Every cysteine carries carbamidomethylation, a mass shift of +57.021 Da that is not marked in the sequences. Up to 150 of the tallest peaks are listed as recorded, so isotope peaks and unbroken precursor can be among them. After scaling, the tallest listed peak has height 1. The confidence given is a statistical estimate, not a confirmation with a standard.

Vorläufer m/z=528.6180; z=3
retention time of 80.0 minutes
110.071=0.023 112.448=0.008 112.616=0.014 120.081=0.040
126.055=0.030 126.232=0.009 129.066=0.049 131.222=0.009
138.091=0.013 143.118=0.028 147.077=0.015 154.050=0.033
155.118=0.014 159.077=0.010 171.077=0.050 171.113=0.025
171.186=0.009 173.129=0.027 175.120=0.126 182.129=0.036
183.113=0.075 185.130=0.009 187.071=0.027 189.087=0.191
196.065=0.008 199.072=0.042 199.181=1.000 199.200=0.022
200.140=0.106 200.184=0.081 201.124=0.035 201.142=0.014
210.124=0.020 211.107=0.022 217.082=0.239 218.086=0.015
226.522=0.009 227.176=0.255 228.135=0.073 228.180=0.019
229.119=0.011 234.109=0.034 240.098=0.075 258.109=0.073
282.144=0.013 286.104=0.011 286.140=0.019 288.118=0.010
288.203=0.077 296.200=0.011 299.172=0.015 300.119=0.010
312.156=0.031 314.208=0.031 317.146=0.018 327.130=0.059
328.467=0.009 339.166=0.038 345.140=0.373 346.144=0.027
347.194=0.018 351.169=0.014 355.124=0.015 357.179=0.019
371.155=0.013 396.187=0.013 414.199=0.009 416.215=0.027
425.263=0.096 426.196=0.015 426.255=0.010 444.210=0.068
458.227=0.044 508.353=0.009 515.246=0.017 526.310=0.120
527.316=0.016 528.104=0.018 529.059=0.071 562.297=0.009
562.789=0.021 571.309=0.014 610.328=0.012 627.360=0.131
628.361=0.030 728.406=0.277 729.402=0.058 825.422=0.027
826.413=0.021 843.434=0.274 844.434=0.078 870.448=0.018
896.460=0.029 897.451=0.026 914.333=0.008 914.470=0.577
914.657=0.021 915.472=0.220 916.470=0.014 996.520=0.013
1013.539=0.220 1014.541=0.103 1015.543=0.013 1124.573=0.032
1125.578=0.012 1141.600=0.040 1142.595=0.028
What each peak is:
| m/z | ion |
|---|---|
| 110.07 | immonium H |
| 143.12 | int VA-CO |
| 159.08 | int AD-CO |
| 171.11 | int VA |
| 173.13 | int LS-CO |
| 175.12 | y1 |
| 183.11 | int LS-H2O |
| 187.07 | int AD |
| 189.09 | int SE-CO |
| 199.07 | int SE-H2O |
| 199.18 | a2 |
| 200.14 | int QV-CO |
| 200.18 | a2 iso1 |
| 201.12 | int LS |
| 201.14 | int QV-CO iso1 |
| 217.08 | int SE |
| 218.09 | int SE iso1 |
| 227.18 | b2 |
| 228.14 | int QV |
| 228.18 | b2 iso1 |
| 240.10 | int EQ-H2O |
| 258.11 | int EQ |
| 286.14 | int VAD |
| 288.12 | int ADT |
| 288.20 | y2 |
| 296.20 | b3-H2O |
| 299.17 | int QVA |
| 314.21 | b3 |
| 327.13 | int SEQ-H2O |
| 339.17 | int EQV-H2O |
| 345.14 | int SEQ |
| 346.14 | int SEQ iso1 |
| 357.18 | int EQV |
| 414.20 | int QVAD |
| 425.26 | y3 |
| 444.21 | int SEQV |
| 458.23 | int LSEQ |
| 526.31 | y4 |
| 527.32 | y4 iso1 |
| 562.30 | y10-H2O 2+ |
| 562.79 | y10-NH3 2+ |
| 571.31 | b5 |
| 610.33 | y5-NH3 |
| 627.36 | y5 |
| 628.36 | y5 iso1 |
| 728.41 | y6 |
| 825.42 | y7-H2O |
| 826.41 | y7-NH3 |
| 843.43 | y7 |
| 844.43 | y7 iso1 |
| 896.46 | y8-H2O |
| 897.45 | y8-NH3 |
| 914.47 | y8 |
| 915.47 | y8 iso1 |
| 916.47 | y8 iso2 |
| 996.52 | y9-NH3 |
| 1013.54 | y9 |
| 1014.54 | y9 iso1 |
| 1015.54 | y9 iso2 |
| 1124.57 | y10-NH3 |
| 1125.58 | y10-NH3 iso1 |
| 1141.60 | y10 |
| 1142.60 | y10 iso1 |
Call: LLSEQVADTTTHLR [secure]
PTMs: none; Elemental formula: C67H114N20O24; Error: +0.4 ppm; Intensity explained: 87%; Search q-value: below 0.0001; Precursor neutral mass: 1582.832 Da

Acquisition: Species listed for the study: Leishmania tarentolae and Trypanosoma cruzi cruzi. The proteins had been digested by trypsin. The peptide ions were fragmented by HCD; the mass spectrometer was Q Exactive.